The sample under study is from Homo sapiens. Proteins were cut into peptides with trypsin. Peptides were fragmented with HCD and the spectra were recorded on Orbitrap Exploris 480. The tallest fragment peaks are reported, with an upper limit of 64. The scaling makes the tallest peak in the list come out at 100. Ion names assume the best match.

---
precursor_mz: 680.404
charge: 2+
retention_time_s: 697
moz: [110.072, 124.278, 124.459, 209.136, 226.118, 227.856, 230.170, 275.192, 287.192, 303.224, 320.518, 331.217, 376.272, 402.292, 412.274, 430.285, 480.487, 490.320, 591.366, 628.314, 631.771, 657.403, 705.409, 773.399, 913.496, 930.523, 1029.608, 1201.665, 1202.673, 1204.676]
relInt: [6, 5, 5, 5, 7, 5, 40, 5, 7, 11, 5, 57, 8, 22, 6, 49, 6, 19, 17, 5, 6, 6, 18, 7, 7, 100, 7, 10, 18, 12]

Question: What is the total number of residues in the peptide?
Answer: 9 residues in total.

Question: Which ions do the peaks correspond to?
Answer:
376.272: y1 +K[TMT6plex]
490.320: y3 +GG
591.366: y4 +T
705.409: y5 +N
930.523: y7 +PQ
331.217: b1 +[TMT6plex]-T
430.285: b2 +V
913.496: y7-NH3
412.274: b2-H2O
303.224: a1
402.292: a2
226.118: internal PQ
230.170: intact tag

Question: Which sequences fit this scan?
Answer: [TMT6plex]-TVPQNTGGK[TMT6plex], probability 99%

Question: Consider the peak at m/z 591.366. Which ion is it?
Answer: The peak at m/z 591.366 comes from y4, that is, the last 4 residues (TGGK), charge 1+.

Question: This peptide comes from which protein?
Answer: Serotransferrin (TF, P02787), residues 556 to 564.

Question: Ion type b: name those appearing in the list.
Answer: b1 and b2.

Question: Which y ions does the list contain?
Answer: y1, y3, y4, y5 and y7.